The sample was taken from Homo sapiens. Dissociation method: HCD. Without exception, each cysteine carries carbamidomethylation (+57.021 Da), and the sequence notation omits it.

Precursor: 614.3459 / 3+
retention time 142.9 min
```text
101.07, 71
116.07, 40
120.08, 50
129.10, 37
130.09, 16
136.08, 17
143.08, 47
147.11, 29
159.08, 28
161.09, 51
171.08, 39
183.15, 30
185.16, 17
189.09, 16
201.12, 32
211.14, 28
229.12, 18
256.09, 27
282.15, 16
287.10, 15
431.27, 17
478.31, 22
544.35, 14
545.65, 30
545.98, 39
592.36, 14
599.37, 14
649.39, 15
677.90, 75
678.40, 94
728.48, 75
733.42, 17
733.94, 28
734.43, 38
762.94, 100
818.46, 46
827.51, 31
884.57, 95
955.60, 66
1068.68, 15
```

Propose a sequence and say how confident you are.
STQGLGNDLAGVLALQRK (99%)

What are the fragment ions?
101.07 -> immonium Q, 129.10 -> y1-H2O, 130.09 -> y1-NH3, 147.11 -> y1, 161.09 -> a2, 171.08 -> b2-H2O, 189.09 -> b2, 201.12 -> internal-DL-CO, 229.12 -> internal-DL, 287.10 -> internal-GND, 431.27 -> y3, 478.31 -> y9++, 544.35 -> y4, 592.36 -> y11++, 649.39 -> y12++, 677.90 -> y13++, 678.40 -> y13++ 13C, 728.48 -> y6, 734.43 -> y14++, 762.94 -> y15++, 818.46 -> y16-NH3++, 884.57 -> y8, 955.60 -> y9, 1068.68 -> y10